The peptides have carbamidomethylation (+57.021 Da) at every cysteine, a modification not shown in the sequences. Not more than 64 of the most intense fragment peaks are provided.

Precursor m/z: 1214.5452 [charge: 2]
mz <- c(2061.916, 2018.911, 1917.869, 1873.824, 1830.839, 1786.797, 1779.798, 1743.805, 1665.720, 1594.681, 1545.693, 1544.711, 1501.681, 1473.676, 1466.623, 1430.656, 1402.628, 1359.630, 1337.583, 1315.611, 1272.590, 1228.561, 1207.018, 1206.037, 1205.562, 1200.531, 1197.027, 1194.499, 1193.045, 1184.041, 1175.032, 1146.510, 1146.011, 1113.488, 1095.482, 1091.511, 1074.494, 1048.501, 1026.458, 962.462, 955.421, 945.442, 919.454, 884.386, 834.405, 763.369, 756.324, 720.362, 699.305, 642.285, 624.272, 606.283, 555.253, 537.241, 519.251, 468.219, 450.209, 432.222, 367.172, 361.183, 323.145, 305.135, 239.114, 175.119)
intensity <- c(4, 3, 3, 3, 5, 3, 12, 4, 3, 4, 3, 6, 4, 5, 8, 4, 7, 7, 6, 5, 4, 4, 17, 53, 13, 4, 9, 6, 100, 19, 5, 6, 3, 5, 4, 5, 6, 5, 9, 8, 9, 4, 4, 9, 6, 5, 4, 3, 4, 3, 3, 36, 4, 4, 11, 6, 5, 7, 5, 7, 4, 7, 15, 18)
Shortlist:
1. HTQTSSGGQAASSHEQAR(cit)SSAGER 0.90
Modifications: citrullination on R18
Precursor mass error: -0.0 ppm
Taxon: Homo sapiens
Measured neutral mass: 2427.076 Da
Order taken from the database: G22-E23
Labelled peaks: {"parent-NH3++": 1206.037, "y6": 606.283, "y1": 175.119, "b2": 239.114, "y5": 519.251, "b11": 1026.458, "b10": 955.421, "b9": 884.386, "b15": 1466.623, "y9": 962.462, "y3": 361.183, "y13": 1402.628, "y4": 432.222, "b4": 468.219, "y8": 834.405, "y15": 1544.711, "y23++ 13C": 1146.510, "b14": 1337.583, "y14": 1473.676, "y10": 1091.511, "y7": 763.369, "b12": 1113.488, "b4-H2O": 450.209, "y12": 1315.611, "b3": 367.172, "y22++": 1095.482, "b5": 555.253, "b13": 1200.531, "b16": 1594.681, "b5-H2O": 537.241, "y9-NH3": 945.442, "b7": 699.305, "y21": 2061.916, "b8": 756.324, "y11": 1228.561, "b6-H2O": 624.272, "y18": 1786.797, "b6": 642.285, "y23++": 1146.011, "y19": 1873.824, "b17": 1665.720}

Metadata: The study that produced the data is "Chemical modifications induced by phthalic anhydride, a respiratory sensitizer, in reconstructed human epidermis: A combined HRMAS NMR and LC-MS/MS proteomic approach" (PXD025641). Sampled organism(s): Homo sapiens. Sample details: material: reconstructed human epidermis; treatment: phthalic anhydride (13C). The protease used was trypsin. Measurements were performed with Q Exactive HF as the instrument.